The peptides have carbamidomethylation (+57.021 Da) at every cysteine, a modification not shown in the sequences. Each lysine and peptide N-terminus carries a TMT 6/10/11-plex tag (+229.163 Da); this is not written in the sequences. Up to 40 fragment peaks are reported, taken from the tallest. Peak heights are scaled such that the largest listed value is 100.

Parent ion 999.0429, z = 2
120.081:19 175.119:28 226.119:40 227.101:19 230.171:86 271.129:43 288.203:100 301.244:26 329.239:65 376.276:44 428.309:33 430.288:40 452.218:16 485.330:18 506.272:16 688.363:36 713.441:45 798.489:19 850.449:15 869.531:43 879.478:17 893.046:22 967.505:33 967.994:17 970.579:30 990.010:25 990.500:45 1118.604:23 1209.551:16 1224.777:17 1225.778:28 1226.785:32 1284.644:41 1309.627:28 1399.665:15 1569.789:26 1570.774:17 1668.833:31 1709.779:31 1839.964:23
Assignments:
- 230.17: tag ion
- 329.24: b(1)
- 713.44: b(5)
- 1284.64: y(10)
- 428.31: b(2)
- 1668.83: y(14)
- 175.12: y(1)
- 1569.79: y(13)
- 301.24: a(1)
- 1118.60: b(8)
- 120.08: F immonium
- 485.33: b(3)
- 879.48: y(7)
- 506.27: y(4)
- 1399.67: y(11)
Top candidate: VVGLDYQNPYLSPFR - 99%
Mass error: +4.6 ppm
Cleavages seen: 8 of 14
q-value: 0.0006
Protein: Electron transfer flavoprotein-ubiquinone oxidoreductase, mitochondrial (Etfdh, Q6UPE1)
Protein positions: 323-337
Species: Rattus norvegicus
Peptide ends: one end was not made by the enzyme
Residues the ladder does not order: Y6-N8, P9-L11, S12-F14

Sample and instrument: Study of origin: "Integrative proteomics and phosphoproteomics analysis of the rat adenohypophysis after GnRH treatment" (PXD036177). The sample under study is from Rattus norvegicus. The sample: material: adenohypophysis; multiplexed conditions: negative control and GnRH (gonadorelin) treated. Peptides were produced with trypsin as the protease. Acquisition details: instrument Q Exactive HF, fragmentation HCD.